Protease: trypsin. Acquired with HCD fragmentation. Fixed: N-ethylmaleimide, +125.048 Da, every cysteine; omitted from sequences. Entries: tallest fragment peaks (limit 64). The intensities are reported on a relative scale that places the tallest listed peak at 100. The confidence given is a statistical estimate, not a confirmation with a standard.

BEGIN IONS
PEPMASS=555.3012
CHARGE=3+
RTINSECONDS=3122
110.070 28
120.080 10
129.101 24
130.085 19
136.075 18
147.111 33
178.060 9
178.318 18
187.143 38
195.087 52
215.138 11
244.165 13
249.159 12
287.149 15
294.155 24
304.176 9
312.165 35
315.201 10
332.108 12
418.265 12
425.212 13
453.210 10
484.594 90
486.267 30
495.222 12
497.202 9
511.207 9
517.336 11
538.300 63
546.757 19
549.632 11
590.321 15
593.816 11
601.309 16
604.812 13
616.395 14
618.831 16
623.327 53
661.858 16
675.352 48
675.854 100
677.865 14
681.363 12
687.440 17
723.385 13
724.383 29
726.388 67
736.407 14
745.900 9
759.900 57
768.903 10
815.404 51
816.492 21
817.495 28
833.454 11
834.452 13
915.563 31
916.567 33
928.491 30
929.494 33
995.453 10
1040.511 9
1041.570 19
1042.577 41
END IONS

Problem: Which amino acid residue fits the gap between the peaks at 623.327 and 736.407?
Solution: The residue mass of leucine or isoleucine (L/I) is 113.084, which matches the gap of 113.080.

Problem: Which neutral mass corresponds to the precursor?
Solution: Multiplying (m/z − 1.00728) by 3 gives a neutral mass of 1662.882 Da.

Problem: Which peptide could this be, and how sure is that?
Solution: FRPAEVDLLHGNPAK
Match probability: 0.99

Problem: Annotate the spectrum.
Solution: imm. H = 110.070 | imm. F = 120.080 | y1-H2O = 129.101 | y1-NH3 = 130.085 | y1 = 147.111 | b2-NH3 = 287.149 | b2 = 304.176 | y6^2 = 312.165 | y3 = 315.201 | y5 = 486.267 | precursor-NH3^3 = 549.632 | b5 = 601.309 | y6 = 623.327 | b12^2 = 675.352 | y7 = 736.407 | b7 = 815.404 | b8 = 928.491 | b8 M+1 = 929.494 | b9 = 1041.570

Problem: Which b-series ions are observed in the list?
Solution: b2, b5, b7, b8, b9 and b12.

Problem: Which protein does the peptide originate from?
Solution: GDP-mannose 4,6 dehydratase (RHTO0S_03e11452g, A0A061AV58, Rhodotorula toruloides), residues 352 to 366 (shared; other genes: 1).

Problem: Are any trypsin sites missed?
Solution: The peptide contains none.

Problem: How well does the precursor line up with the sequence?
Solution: Referenced to the computed m/z of 555.3020, the error is -1.5 ppm.